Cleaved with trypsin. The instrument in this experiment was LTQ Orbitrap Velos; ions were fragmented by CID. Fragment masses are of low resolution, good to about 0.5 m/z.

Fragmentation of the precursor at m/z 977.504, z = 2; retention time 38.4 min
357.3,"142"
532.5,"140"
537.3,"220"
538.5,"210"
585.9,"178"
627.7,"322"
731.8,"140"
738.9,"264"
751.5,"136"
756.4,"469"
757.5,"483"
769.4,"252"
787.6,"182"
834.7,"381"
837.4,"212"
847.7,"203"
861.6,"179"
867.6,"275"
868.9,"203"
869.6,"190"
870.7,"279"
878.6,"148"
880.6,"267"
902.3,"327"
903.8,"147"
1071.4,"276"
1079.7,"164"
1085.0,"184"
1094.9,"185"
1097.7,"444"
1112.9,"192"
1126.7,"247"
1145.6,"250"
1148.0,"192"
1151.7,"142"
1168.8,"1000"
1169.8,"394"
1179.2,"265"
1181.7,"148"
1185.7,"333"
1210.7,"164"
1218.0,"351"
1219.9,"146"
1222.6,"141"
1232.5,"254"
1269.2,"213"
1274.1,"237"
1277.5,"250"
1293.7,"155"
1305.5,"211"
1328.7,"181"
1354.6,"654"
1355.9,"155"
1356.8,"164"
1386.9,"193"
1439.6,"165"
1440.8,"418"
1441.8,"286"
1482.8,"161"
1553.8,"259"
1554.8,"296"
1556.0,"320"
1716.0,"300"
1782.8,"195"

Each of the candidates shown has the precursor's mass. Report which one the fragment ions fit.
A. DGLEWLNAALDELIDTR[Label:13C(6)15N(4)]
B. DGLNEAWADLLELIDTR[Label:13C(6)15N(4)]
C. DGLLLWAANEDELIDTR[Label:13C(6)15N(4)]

B, sequence DGLNEAWADLLELIDTR[Label:13C(6)15N(4)].

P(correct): 0.99
Fragment annotation: y(10) (1168.8), y(11) (1354.6), y(6) (756.4), y(9) (1097.7), b(13) (1440.8), y(10)+i (1169.8), y(5) (627.7), y(13)+i (1556.0), y(13) (1554.8), b(13)+i (1441.8), b(14) (1553.8), b(7)-NH3 (769.4), y(7) (869.6), y(9)-H2O (1079.7), b(11)-NH3 (1181.7), y(10)-NH3 (1151.7)